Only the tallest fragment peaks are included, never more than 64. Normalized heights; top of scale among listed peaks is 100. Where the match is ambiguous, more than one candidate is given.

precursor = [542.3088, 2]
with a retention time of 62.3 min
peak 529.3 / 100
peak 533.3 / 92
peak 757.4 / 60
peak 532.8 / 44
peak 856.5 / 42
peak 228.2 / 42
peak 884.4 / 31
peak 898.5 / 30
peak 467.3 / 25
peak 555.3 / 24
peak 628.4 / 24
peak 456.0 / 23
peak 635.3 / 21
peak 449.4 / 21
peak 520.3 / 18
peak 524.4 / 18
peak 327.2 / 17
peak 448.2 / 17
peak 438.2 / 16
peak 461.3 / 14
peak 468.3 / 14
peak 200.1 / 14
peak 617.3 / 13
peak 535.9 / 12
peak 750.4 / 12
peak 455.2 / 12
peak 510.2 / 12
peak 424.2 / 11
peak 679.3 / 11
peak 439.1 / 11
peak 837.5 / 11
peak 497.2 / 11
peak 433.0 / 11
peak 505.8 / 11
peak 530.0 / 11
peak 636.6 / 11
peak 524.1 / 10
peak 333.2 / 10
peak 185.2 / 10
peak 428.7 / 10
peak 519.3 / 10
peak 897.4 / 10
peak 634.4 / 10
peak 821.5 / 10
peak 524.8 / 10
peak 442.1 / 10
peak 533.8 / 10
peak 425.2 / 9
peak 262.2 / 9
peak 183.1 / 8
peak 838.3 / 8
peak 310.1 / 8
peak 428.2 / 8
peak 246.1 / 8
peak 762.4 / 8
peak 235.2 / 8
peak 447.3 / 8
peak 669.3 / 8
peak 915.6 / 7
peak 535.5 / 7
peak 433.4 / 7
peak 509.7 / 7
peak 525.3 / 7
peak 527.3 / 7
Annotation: y5 at 529.3 | precursor-H2O^2 at 533.3 | y7 at 757.4 | y8 at 856.5 | b2 at 228.2 | b5 at 555.3 | y6 at 628.4 | b3 at 327.2 | b4-H2O at 438.2 | a2 at 200.1 | y3 at 333.2 | y8^2 at 428.7 | b6-H2O at 634.4 | b3-NH3 at 310.1 | a4 at 428.2 | a5 at 527.3
What it could be:
1. LNVEVPVGTR (prob. 99%)
Modified residues: none
Error: -4.9 ppm
Share of listed intensity explained: 44%
Protein match: RNA methyltransferase (AB1Y20_005192, A0AB34J5W3)
Residues: 235-244
Organism: Prymnesium parvum

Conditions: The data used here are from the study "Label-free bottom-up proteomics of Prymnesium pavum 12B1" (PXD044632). This one is from Prymnesium parvum. Sample details: strain: 12B1; material: lyophilized cell pellet; extract: tryptic peptides (urea/SDS lysate). The protease here was trypsin. Fragment spectra were generated by CID and measured on Orbitrap Fusion. Fragment tolerance: 0.5 m/z.